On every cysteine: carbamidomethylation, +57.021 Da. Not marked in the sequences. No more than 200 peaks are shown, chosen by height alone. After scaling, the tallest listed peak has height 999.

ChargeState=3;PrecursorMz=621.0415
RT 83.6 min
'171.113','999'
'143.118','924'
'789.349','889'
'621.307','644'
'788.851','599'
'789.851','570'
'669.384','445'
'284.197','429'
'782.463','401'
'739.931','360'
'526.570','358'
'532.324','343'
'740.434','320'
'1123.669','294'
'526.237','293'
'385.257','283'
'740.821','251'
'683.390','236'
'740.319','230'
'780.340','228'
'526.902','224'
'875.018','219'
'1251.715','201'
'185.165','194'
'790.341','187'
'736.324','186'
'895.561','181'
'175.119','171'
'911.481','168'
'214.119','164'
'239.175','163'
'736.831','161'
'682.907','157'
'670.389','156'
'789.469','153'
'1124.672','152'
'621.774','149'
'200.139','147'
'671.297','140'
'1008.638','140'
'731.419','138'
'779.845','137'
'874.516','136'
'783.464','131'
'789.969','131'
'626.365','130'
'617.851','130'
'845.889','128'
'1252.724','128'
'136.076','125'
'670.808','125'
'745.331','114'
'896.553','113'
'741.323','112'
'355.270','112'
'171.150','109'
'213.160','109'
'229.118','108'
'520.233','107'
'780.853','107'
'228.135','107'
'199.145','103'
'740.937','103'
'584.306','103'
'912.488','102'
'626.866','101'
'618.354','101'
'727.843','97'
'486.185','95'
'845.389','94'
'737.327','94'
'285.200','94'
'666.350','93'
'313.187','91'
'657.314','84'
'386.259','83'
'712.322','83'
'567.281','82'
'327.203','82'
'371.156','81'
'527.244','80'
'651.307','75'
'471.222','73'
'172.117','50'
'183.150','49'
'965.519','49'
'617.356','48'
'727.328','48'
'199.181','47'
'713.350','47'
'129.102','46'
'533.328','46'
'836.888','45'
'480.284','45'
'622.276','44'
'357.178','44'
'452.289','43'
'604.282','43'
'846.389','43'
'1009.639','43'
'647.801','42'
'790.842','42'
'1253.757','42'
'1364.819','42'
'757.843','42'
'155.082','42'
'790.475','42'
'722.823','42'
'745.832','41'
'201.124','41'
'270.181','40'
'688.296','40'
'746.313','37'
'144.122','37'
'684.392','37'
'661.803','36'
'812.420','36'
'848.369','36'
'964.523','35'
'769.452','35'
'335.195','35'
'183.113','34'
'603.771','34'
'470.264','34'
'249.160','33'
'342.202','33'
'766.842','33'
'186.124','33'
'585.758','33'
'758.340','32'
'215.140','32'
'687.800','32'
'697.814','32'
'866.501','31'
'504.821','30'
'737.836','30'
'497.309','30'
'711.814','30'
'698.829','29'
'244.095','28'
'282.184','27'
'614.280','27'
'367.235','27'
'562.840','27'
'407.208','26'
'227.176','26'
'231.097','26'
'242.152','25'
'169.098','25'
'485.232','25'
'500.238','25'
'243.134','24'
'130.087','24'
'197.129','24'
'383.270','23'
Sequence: IGLVNLQDLLLHFPLR
Estimated probability: 0.99
Mass error: +2.2 ppm; Intensity explained: 50%; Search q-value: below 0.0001; Protein: ATP-dependent DNA helicase RecG (recG, A0A6L9JQN2); Measured neutral mass: 1860.103 Da; Order not shown by the fragments: P14-L15
Annotated peaks: b2 = 171.113, a2 = 143.118, y5 = 669.384, b3 = 284.197, y6 = 782.463, y12^2+ = 739.931, y4 = 532.324, y12^2+ iso1 = 740.434, y9 = 1123.669, y3 = 385.257, y15^2+ iso1 = 875.018, y10 = 1251.715, int LV-CO = 185.165, y7 = 895.561, y1 = 175.119, int VN = 214.119, y11^2+ = 682.907, y5 iso1 = 670.389, y13^2+ = 789.469, y9 iso1 = 1124.672, int NL-CO = 200.139, y8 = 1008.638, y12-NH3^2+ = 731.419, y15^2+ = 874.516, y6 iso1 = 783.464, y13^2+ iso1 = 789.969, y10^2+ = 626.365, y10-NH3^2+ = 617.851, y10 iso1 = 1252.724, y7 iso1 = 896.553, a4 = 355.270, int LV = 213.160, int DL = 229.118, int NL = 228.135, y12^2+ iso2 = 740.937, y10^2+ iso1 = 626.866, y10-NH3^2+ iso1 = 618.354, b3 iso1 = 285.200, y3 iso1 = 386.259, int LVN = 327.203, int NLQD = 471.222, b2 iso1 = 172.117, y10-H2O^2+ = 617.356, int LL-CO = 199.181, y4 iso1 = 533.328, b5-NH3 = 480.284, int LQD = 357.178, y8 iso1 = 1009.639, y11 = 1364.819, y13^2+ iso2 = 790.475, int DL-CO = 201.124, int GLV = 270.181, a2 iso1 = 144.122, y5^2+ = 335.195, int LQDL = 470.264, int DLL = 342.202, int VN-CO = 186.124, y8^2+ = 504.821, b5 = 497.309, int QD = 244.095, int LL = 227.176, int LQ = 242.152, b4 = 383.270

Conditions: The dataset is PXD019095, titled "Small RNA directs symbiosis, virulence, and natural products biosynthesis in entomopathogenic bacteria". Organism: Photorhabdus laumondii. The protease used was trypsin. Mass spectrometer: Q Exactive.